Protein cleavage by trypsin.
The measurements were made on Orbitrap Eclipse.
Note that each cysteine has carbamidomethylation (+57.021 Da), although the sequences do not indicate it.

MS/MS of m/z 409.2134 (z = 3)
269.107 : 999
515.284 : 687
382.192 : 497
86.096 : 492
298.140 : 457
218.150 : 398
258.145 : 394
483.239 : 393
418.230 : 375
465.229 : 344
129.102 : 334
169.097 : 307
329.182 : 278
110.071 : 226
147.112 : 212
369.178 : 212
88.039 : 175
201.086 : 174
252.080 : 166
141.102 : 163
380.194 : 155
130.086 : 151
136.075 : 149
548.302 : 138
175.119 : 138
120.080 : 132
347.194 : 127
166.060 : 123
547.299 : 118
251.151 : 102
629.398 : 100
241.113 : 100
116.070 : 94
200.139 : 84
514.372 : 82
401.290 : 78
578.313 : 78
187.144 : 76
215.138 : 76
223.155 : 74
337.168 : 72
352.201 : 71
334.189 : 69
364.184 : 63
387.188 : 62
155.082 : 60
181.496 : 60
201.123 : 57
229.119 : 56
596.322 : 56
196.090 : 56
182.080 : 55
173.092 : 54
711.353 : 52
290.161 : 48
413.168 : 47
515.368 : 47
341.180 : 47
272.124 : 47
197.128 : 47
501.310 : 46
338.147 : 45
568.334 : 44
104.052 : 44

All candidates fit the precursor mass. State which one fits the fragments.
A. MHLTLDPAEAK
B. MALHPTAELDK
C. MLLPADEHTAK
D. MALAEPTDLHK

Choice A (MHLTLDPAEAK). Looking at matched b and y ions, we get 11 for A, 1 for B, 2 for C and 1 for D.

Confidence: very strong, 99%
Explained peaks: y1 +K (147.112), y2 +A (218.150), y3 +E (347.194), y4 +A (418.230), y5 +P (515.284), y5(2+) (258.145), b2 +MH (269.107), b3 +L (382.192), b4 +T (483.239), b5 +L (596.322), b6 +D (711.353), y1-18 (129.102), y1-17 (130.086), y2-18 (200.139), y2-17 (201.123), y3-18 (329.182), b3-18 (364.184), b4-18 (465.229), b5-18 (578.313), a2 (241.113), int PA-28 (141.102), int PA (169.097), int AE-28 (173.092), int LT-28 (187.144), int LT-18 (197.128), int AE (201.086), int LT (215.138), int HL-28 (223.155), int LD (229.119), int HL (251.151), int AEA (272.124), int PAE (298.140), int HLT-18 (334.189), int HLT (352.201), int PAEA (369.178), int DPAE (413.168), imm L/I (86.096), imm D (88.039), imm M (104.052), imm H (110.071)